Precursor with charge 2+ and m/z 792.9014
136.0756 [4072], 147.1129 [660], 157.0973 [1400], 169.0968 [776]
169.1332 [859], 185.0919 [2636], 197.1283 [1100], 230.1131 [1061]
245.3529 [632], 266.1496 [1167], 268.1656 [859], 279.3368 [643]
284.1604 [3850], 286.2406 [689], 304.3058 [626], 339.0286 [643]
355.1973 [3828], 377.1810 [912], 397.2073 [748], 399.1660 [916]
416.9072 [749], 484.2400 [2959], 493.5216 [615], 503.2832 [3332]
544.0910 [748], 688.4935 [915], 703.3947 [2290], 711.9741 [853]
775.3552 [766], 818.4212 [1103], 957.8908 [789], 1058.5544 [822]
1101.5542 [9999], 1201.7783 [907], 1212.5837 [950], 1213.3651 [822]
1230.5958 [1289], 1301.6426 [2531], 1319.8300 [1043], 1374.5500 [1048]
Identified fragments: 147.1129 [y1], 503.2832 [y5], 703.3947 [y7], 818.4212 [y8], 1101.5542 [y10], 1230.5958 [y11], 1301.6426 [y12], 185.0919 [b2], 284.1604 [b3], 355.1973 [b4], 484.2400 [b5], 1212.5837 [y11-H2O], 266.1496 [b3-H2O], 157.0973 [a2], 169.1332 [int(PV-CO)], 197.1283 [int(PV)], 268.1656 [int(PVA)], 397.2073 [int(PVAE)], 399.1660 [int(PWD)]
Best hit: SPVAEPWDSIGLADK (prob. 99%)
Elemental formula: C71H109N17O24
Precursor mass error: +3.2 ppm
Bonds covered: 8 of 14
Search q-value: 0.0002
Organism: Candidatus Thiodictyon
Precursor neutral mass: 1583.788 Da

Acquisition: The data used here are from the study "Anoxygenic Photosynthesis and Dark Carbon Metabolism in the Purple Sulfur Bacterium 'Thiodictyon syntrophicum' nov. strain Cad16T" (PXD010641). The biological material was derived from Candidatus Thiodictyon syntrophicum str. Cad16. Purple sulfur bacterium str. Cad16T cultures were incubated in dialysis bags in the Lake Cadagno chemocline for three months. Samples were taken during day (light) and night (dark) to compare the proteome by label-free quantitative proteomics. Sample details: strain: Cad16T; genome: GCA_002813775.1; material: cells from in situ dialysis bag culture; medium: autotrophic Pfennig's medium II; setting: Lake Cadagno chemocline, in situ. The protein sample was treated with trypsin for digestion. Spectra were recorded on Q Exactive using HCD fragmentation.